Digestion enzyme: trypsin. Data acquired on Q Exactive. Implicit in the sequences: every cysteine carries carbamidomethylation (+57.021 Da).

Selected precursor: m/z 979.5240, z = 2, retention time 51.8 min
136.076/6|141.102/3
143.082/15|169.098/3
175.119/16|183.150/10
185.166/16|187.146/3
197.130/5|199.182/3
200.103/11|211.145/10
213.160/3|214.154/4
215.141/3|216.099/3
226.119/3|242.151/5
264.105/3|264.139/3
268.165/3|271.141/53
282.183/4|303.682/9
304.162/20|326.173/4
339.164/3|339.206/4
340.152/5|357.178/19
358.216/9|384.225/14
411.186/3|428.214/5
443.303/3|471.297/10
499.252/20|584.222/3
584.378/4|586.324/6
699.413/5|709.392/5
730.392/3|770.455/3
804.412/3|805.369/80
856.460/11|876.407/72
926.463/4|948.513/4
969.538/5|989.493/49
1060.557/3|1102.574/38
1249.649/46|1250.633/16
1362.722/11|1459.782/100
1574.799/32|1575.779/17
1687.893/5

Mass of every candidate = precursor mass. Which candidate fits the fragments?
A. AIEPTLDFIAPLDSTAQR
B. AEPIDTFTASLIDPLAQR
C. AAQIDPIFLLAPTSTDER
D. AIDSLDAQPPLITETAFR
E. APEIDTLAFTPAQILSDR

Option C. Matched b and y ions by option: 1 for A, 1 for B, 19 for C, 1 for D and 2 for E.

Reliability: 99%
Peak labels:
141.102 → int(AP-CO)
143.082 → b2
169.098 → int(AP)
175.119 → y1
183.150 → int(PI-CO)
200.103 → int(AQ)
211.145 → int(PI)
214.154 → int(QI-CO)
242.151 → int(QI)
271.141 → b3
282.183 → int(LAP)
304.162 → y2
326.173 → int(IDP)
357.178 → int(QID)
358.216 → int(PIF)
384.225 → b4
428.214 → int(AQID)
471.297 → int(PIFL)
499.252 → b5
584.378 → int(PIFLL)
709.392 → b7
730.392 → y13 2+
805.369 → y7
856.460 → b8
876.407 → y8
969.538 → b9
989.493 → y9
1102.574 → y10
1249.649 → y11
1362.722 → y12
1459.782 → y13
1574.799 → y14
1687.893 → y15